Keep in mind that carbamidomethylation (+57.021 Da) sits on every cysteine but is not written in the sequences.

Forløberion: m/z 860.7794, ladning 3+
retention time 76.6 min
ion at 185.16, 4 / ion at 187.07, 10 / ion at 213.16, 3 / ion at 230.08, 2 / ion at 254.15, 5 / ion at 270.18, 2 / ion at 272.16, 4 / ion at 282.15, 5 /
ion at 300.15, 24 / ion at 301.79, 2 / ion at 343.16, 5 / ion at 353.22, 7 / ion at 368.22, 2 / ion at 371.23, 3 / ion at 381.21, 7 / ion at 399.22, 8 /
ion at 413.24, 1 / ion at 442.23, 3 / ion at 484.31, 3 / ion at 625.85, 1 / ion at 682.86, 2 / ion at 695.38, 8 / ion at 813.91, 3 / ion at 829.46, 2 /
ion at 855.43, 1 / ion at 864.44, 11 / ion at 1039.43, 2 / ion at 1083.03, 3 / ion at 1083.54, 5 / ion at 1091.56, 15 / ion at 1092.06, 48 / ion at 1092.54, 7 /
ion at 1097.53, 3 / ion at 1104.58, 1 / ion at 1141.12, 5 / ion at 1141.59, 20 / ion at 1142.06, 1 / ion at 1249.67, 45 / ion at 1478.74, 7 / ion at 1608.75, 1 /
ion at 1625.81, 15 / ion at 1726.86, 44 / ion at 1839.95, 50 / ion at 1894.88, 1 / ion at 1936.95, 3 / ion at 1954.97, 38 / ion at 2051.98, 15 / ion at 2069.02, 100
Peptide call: EGIVLNDITFNDQGNVRPIFYR
Estimated confidence: 99%
Formula: C116H178N32O35 | Calculated mass: 2579.3132 Da | Precursor error: +1.2 ppm | Intensity explained: 75% | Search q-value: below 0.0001 | Observed mass: 2579.316 Da | Residues whose order the peaks leave open: E1-G2, Q13-R17, P18-R22
Peak annotations:
ion at 185.16, 4 = unknown / ion at 187.07, 10 = b2 / ion at 213.16, 3 = internal-IV / ion at 230.08, 2 = internal-ND / ion at 254.15, 5 = unknown / ion at 270.18, 2 = internal-GIV / ion at 272.16, 4 = a3 / ion at 282.15, 5 = b3-18 /
ion at 300.15, 24 = b3 / ion at 301.79, 2 = unknown / ion at 343.16, 5 = internal-LND / ion at 353.22, 7 = unknown / ion at 368.22, 2 = unknown / ion at 371.23, 3 = a4 / ion at 381.21, 7 = b4-18 / ion at 399.22, 8 = b4 /
ion at 413.24, 1 = unknown / ion at 442.23, 3 = internal-VLND / ion at 484.31, 3 = unknown / ion at 625.85, 1 = unknown / ion at 682.86, 2 = y11(2+) / ion at 695.38, 8 = y5 / ion at 813.91, 3 = unknown / ion at 829.46, 2 = unknown /
ion at 855.43, 1 = y14-17(2+) / ion at 864.44, 11 = unknown / ion at 1039.43, 2 = unknown / ion at 1083.03, 3 = unknown / ion at 1083.54, 5 = unknown / ion at 1091.56, 15 = y18(2+) / ion at 1092.06, 48 = unknown / ion at 1092.54, 7 = unknown /
ion at 1097.53, 3 = unknown / ion at 1104.58, 1 = y9-17 / ion at 1141.12, 5 = unknown / ion at 1141.59, 20 = unknown / ion at 1142.06, 1 = unknown / ion at 1249.67, 45 = y10 / ion at 1478.74, 7 = y12 / ion at 1608.75, 1 = unknown /
ion at 1625.81, 15 = y13 / ion at 1726.86, 44 = y14 / ion at 1839.95, 50 = y15 / ion at 1894.88, 1 = unknown / ion at 1936.95, 3 = y16-18 / ion at 1954.97, 38 = y16 / ion at 2051.98, 15 = y17-17 / ion at 2069.02, 100 = y17

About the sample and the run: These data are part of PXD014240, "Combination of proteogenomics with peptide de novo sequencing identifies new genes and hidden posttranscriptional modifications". The origin of the sample is Sordaria macrospora. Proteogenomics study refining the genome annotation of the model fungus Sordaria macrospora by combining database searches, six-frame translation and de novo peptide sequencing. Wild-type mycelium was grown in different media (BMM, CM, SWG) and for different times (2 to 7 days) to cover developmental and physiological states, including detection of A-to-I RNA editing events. Experimental condition: strain: R19027 (wild type); genotype: wild type; genome: PRJNA391581; material: mycelium; time: 7 days; medium: BMM liquid medium; method: trypsin digestion, pH 8. Peptides were produced with trypsin as the protease.